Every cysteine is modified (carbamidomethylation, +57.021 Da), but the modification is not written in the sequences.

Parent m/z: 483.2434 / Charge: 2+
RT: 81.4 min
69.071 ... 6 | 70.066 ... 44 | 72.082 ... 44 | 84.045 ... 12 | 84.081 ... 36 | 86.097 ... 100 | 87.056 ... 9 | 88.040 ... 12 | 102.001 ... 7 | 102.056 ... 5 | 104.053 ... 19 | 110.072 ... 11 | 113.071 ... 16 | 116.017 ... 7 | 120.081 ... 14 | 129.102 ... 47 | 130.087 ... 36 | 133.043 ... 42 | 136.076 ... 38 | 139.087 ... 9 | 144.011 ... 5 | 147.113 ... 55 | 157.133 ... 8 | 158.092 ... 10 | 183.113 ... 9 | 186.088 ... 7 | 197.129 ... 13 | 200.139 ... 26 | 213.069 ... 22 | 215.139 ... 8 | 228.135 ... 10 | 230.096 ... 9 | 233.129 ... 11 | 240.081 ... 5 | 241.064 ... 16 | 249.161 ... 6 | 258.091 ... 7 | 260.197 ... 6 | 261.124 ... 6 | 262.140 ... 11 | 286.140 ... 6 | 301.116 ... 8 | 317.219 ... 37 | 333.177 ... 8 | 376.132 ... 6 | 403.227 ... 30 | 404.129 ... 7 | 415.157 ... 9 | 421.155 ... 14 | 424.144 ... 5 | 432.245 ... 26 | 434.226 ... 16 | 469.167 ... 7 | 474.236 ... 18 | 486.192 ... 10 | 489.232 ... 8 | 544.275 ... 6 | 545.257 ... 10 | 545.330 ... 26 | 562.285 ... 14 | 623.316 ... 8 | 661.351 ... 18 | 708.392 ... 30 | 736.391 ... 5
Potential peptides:
1) CPYLDGLK, 0.99
Modifications: only the fixed ones; Elemental formula: C43H68N10O13S; Calculated mass: 964.4688 Da; Precursor mass error: +3.6 ppm; Share of listed intensity explained: 59%; Backbone bonds with an ion: 7 of 7; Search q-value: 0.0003
Fragment matches:
69.071 ... 6 n/a | 70.066 ... 44 immonium P | 72.082 ... 44 n/a | 84.045 ... 12 n/a | 84.081 ... 36 immonium K-17 | 86.097 ... 100 immonium L/I | 87.056 ... 9 n/a | 88.040 ... 12 immonium D | 102.001 ... 7 n/a | 102.056 ... 5 n/a | 104.053 ... 19 n/a | 110.072 ... 11 n/a | 113.071 ... 16 n/a | 116.017 ... 7 n/a | 120.081 ... 14 n/a | 129.102 ... 47 y1-18 | 130.087 ... 36 y1-17 | 133.043 ... 42 a1 | 136.076 ... 38 immonium Y | 139.087 ... 9 n/a | 144.011 ... 5 n/a | 147.113 ... 55 y1 | 157.133 ... 8 n/a | 158.092 ... 10 n/a | 183.113 ... 9 n/a | 186.088 ... 7 n/a | 197.129 ... 13 n/a | 200.139 ... 26 n/a | 213.069 ... 22 n/a | 215.139 ... 8 n/a | 228.135 ... 10 n/a | 230.096 ... 9 a2 | 233.129 ... 11 PY-28 internal | 240.081 ... 5 b2-18 | 241.064 ... 16 n/a | 249.161 ... 6 n/a | 258.091 ... 7 b2 | 260.197 ... 6 y2 | 261.124 ... 6 PY internal | 262.140 ... 11 n/a | 286.140 ... 6 LDG internal | 301.116 ... 8 n/a | 317.219 ... 37 y3 | 333.177 ... 8 n/a | 376.132 ... 6 n/a | 403.227 ... 30 y7(2+) | 404.129 ... 7 n/a | 415.157 ... 9 n/a | 421.155 ... 14 b3 | 424.144 ... 5 n/a | 432.245 ... 26 y4 | 434.226 ... 16 n/a | 469.167 ... 7 n/a | 474.236 ... 18 prec-18(2+) | 486.192 ... 10 n/a | 489.232 ... 8 PYLD internal | 544.275 ... 6 n/a | 545.257 ... 10 n/a | 545.330 ... 26 y5 | 562.285 ... 14 n/a | 623.316 ... 8 n/a | 661.351 ... 18 n/a | 708.392 ... 30 y6 | 736.391 ... 5 n/a
Probably mixed in: NANDAIGMVQTADK, charge 3, m/z 483.23; its peaks: 186.088 (b2), 262.140 (y2), 333.177 (y3), 415.157 (b4), 434.226 (y4), 486.192 (b5), 562.285 (y5), 661.351 (y6)

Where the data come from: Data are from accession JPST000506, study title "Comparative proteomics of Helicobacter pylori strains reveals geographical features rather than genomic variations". Conditions of this sample: organism: Helicobacter pylori. Peptides were generated by digestion with trypsin.